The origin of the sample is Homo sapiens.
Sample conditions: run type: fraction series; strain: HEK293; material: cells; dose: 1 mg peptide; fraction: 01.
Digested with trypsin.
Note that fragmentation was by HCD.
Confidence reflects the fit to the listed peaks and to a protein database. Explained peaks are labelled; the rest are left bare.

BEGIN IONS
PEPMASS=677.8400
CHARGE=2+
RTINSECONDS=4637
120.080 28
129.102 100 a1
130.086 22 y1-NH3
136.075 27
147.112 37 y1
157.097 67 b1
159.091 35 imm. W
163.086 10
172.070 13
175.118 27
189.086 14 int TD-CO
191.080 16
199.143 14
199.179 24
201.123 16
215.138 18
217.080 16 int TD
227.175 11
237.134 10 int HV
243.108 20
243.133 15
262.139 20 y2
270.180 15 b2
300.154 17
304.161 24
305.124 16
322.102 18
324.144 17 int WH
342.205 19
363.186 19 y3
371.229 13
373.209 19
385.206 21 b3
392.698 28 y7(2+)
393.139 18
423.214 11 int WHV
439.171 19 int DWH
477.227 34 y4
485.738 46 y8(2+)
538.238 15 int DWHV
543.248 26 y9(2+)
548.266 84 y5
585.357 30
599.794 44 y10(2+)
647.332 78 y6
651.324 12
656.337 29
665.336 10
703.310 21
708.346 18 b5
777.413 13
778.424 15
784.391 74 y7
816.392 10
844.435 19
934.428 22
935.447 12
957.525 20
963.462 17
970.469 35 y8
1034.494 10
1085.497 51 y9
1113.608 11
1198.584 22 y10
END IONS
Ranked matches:
* [Carbamyl]-ILDWHVANTDK	near certain
Calculated monoisotopic mass: 1353.6677 Da
Mass error: -1.7 ppm
Matched intensity: 61%
Cleavages seen: 10 of 10
From protein: Transaldolase (TALDO1, P37837)
Taxon: Homo sapiens
Order taken from the database: none